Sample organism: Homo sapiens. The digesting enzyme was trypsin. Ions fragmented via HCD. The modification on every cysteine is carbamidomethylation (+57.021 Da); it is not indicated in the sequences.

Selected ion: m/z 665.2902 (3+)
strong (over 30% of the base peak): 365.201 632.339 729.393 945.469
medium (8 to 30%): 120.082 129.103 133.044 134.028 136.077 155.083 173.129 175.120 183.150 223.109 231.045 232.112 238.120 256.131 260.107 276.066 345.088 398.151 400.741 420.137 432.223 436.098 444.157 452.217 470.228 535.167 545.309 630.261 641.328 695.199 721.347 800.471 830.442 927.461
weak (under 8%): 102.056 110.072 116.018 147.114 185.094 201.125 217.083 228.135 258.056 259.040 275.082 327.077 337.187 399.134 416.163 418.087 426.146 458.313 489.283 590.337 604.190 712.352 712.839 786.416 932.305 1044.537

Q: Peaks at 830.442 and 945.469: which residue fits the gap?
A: It works out to 115.027, which fits aspartate (D) (residue mass 115.027).

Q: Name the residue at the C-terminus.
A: Arginine, symbol R.

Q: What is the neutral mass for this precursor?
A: It comes to 1992.849 Da, via (m/z − 1.00728) × 3.

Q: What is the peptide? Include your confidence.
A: CN(deam)CVCPGTVDTPSLQER, probability 99%

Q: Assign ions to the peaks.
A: 175.120 y1; 432.223 y3; 545.309 y4; 632.339 y5; 729.393 y6; 365.201 y6++; 830.442 y7; 945.469 y8; 1044.537 y9; 276.066 b2; 436.098 b3; 535.167 b4; 695.199 b5; 927.461 y8-H2O; 641.328 y12-H2O++; 721.347 y13-H2O++; 258.056 b2-H2O; 259.040 b2-NH3; 418.087 b3-H2O; 932.305 b8-H2O; 133.044 a1; 155.083 int PG; 173.129 int TV-CO; 185.094 int PS; 201.125 int TV; 217.083 int DT; 232.112 int CV-CO; 238.120 int PGT-H2O; 256.131 int PGT; 260.107 int CV; 416.163 int CPGT; 420.137 int CVC; 470.228 int PGTVD; 102.056 immonium E